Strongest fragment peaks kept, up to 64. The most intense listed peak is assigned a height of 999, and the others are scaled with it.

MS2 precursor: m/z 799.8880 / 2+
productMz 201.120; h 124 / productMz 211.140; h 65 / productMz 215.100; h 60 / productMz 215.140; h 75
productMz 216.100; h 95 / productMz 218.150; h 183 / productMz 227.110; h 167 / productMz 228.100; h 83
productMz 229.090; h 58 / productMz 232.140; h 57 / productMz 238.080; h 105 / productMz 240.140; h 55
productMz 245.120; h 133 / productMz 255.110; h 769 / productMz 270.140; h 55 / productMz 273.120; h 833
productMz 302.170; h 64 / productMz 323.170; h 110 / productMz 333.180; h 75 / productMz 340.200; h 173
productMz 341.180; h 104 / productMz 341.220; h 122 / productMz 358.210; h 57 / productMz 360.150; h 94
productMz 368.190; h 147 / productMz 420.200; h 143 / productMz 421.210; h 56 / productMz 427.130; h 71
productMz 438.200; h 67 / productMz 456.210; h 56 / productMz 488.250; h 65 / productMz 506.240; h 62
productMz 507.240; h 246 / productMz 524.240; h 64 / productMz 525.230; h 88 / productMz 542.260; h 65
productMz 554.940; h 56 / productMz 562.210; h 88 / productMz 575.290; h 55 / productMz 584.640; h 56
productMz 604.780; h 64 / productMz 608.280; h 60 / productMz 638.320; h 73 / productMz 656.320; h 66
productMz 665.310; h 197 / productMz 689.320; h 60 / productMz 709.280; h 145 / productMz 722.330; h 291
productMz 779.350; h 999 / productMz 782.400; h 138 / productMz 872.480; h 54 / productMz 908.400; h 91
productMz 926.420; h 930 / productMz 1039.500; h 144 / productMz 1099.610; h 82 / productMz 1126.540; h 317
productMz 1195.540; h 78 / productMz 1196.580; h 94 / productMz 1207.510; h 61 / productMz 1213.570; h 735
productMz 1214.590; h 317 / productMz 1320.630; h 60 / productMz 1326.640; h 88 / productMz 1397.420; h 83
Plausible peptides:
1. GNTISSLFGGGTSSDAK | 99%
Modifications: none
Elemental formula: C66H107N19O27
Theoretical neutral mass: 1597.7584 Da
Share of listed intensity explained: 66%
Backbone bonds with an ion: 12 of 16
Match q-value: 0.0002
From protein: Hypoxia up-regulated protein 1 (Hyou1, Q63617)
Location: 578-594
Protein's organism: Rattus norvegicus
Measured neutral mass: 1597.761 Da
Cleavage: one end was not made by the enzyme
Assigned peaks: 779.350 is y9 | 926.420 is y10 | 273.120 is b3 | 255.110 is b3-H2O | 1213.570 is y13 | 1126.540 is y12 | 722.330 is y8 | 507.240 is y5 | 665.310 is y7 | 218.150 is y2 | 368.190 is b4-H2O | 1039.500 is y11 | 245.120 is a3 | 201.120 is y2-NH3 | 908.400 is y10-H2O | 1326.640 is y14 | 1195.540 is y13-H2O | 215.140 is int. TI | 333.180 is y3 | 656.320 is b7-NH3 | 542.260 is b6-H2O | 302.170 is int. TIS | 608.280 is y6 | 456.210 is b5-NH3

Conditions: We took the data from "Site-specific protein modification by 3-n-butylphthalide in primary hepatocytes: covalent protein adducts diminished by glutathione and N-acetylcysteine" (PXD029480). The sample derives from Rattus norvegicus. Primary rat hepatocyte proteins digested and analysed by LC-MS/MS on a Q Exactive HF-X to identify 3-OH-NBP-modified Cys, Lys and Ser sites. Digested with trypsin. Instrument of acquisition: Q Exactive HF-X.